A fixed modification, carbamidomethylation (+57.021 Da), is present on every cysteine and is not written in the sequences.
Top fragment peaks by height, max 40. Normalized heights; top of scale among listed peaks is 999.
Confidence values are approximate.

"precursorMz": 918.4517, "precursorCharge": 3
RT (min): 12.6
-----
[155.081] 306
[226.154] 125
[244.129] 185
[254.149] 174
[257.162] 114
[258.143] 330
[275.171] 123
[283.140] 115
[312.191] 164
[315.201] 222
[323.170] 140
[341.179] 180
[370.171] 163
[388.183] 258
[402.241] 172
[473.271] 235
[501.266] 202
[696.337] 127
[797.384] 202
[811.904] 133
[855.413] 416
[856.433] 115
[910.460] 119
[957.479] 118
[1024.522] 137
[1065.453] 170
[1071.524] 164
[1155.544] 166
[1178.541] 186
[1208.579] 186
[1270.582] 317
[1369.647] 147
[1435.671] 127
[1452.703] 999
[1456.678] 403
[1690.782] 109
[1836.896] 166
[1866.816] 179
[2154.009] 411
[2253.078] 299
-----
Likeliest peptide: SGVSGIVGMEVDGLPFHNTHAEMIQK [0.90]
Molecular formula: C119H189N33O38S2; Observed mass: 2752.333 Da; Order taken from the database: S1-V3, S4-G5, G8-E10, V11-D12, G13-L14, P15-F16, H20-I24, Q25-K26
What each peak is:
-----
[155.081] 306 (n/a)
[226.154] 125 (n/a)
[244.129] 185 (b3)
[254.149] 174 (n/a)
[257.162] 114 (y2-H2O)
[258.143] 330 (y2-NH3)
[275.171] 123 (y2)
[283.140] 115 (n/a)
[312.191] 164 (n/a)
[315.201] 222 (n/a)
[323.170] 140 (n/a)
[341.179] 180 (n/a)
[370.171] 163 (b5-H2O)
[388.183] 258 (b5)
[402.241] 172 (n/a)
[473.271] 235 (a6)
[501.266] 202 (b6)
[696.337] 127 (n/a)
[797.384] 202 (n/a)
[811.904] 133 (y14^2)
[855.413] 416 (n/a)
[856.433] 115 (y7)
[910.460] 119 (n/a)
[957.479] 118 (y8)
[1024.522] 137 (n/a)
[1065.453] 170 (n/a)
[1071.524] 164 (y9)
[1155.544] 166 (n/a)
[1178.541] 186 (n/a)
[1208.579] 186 (y10)
[1270.582] 317 (n/a)
[1369.647] 147 (n/a)
[1435.671] 127 (y12-NH3)
[1452.703] 999 (y12)
[1456.678] 403 (n/a)
[1690.782] 109 (n/a)
[1836.896] 166 (y16)
[1866.816] 179 (n/a)
[2154.009] 411 (y19)
[2253.078] 299 (y20)
-----

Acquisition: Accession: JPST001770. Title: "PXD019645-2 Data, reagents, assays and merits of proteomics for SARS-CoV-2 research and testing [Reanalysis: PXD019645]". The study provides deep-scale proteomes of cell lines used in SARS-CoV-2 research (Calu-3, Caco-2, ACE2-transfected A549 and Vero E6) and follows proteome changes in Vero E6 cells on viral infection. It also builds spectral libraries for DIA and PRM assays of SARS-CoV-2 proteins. The sample was digested using trypsin. Instrument | Orbitrap Fusion Lumos.